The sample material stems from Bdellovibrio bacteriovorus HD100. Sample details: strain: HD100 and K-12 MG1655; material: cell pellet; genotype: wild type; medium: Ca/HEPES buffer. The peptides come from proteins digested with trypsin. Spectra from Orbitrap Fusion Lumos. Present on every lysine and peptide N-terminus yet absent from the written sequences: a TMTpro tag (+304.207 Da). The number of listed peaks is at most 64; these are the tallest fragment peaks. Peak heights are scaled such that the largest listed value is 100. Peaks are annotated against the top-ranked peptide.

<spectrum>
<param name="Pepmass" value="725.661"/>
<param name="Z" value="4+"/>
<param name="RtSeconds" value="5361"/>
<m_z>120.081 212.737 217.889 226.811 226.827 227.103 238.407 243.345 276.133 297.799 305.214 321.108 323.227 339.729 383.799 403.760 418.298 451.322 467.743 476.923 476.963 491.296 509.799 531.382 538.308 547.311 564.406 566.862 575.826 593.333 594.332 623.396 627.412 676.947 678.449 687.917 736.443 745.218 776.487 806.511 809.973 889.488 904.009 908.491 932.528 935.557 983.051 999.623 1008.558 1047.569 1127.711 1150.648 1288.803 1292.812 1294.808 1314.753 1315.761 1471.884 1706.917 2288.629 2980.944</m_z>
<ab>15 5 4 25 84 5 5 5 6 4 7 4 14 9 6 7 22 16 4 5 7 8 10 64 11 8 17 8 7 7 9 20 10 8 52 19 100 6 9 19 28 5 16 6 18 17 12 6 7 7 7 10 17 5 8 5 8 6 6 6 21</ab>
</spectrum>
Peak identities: 451.322 [y1 +K], 564.406 [y2 +L], 776.487 [y4 +PD], 566.862 [y7(2+) +VTR], 623.396 [y8(2+) +L], 687.917 [y9(2+) +E], 1471.884 [y10 +P], 736.443 [y10(2+)], 491.296 [y10(3+)], 809.973 [y11(2+) +F], 904.009 [y13(2+) +GM], 932.528 [y14(2+) +G], 983.051 [y15(2+) +T], 1047.569 [y16(2+) +E], 418.298 [b1 +I], 531.382 [b2 +L], 678.449 [b3 +F], 806.511 [b4 +Q], 935.557 [b5 +E], 1150.648 [b8 +TGG], 227.103 [PE internal], 276.133 [FQ internal], 120.081 [Imm-F], 305.214 [intact tag]
Best hit: ILFQETGGMFPELVTRPDLK
Estimated probability: 99%
Molecular formula: C121[13C]14H217N27[15N]4O36S
Calculated mass: 2898.6174 Da
Explained intensity: 57%
Bond coverage: 16 of 19
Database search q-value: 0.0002
Protein: Putative GTP cyclohydrolase, riboflavin biosynthesis (Bd1533, Q6MMU0)
Protein's organism: Bdellovibrio bacteriovorus
Residues whose order the peaks leave open: V14-R16, P17-D18